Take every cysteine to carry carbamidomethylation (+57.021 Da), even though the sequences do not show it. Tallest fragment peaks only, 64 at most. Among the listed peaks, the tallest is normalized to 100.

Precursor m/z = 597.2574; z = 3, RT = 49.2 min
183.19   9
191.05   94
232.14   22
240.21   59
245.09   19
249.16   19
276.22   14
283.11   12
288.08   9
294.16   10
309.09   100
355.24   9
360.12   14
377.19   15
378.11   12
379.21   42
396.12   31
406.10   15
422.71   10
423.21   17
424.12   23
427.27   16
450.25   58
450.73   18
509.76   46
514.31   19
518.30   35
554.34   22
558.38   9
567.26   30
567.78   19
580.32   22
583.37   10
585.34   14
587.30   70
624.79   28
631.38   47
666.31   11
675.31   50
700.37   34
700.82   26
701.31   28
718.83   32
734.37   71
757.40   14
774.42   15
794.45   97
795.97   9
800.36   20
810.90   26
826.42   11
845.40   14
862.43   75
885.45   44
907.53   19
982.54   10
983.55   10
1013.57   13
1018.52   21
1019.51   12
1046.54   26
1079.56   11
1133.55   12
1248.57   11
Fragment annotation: 191.05 b1 | 862.43 y7 | 734.37 y6 | 587.30 y5 | 450.25 y4 | 675.31 y12 2+ | 509.76 y9 2+ | 379.21 y3 | 718.83 y13 2+ | 624.79 y11 2+ | 232.14 y2 | 1018.52 y9 | 800.36 y14 2+ | 423.21 y7-NH3 2+ | 845.40 y7-NH3 | 1133.55 y10 | 1248.57 y11 | 666.31 y12-H2O 2+ | 294.16 y5 2+ | 288.08 internal DDG
Rank 1: (+43.01)-M(+15.99)YSTDDGVQFHAFGR
Probability: 0.99
Calculated monoisotopic mass: 1788.7526 Da | Precursor error: -1.2 ppm | Protein match: 116 kDa U5 small nuclear ribonucleoprotein component (EFTUD2, Q15029) | Location: 481-495 | Neutral mass: 1788.750 Da

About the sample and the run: The analysed material came from Homo sapiens. The sample: strain: BT-474; material: cultured breast cancer cells; extract: full proteome, hydrophilic strong anion exchange fractionation; fraction: 17. The protease used was trypsin. MS2 fragmentation method: HCD.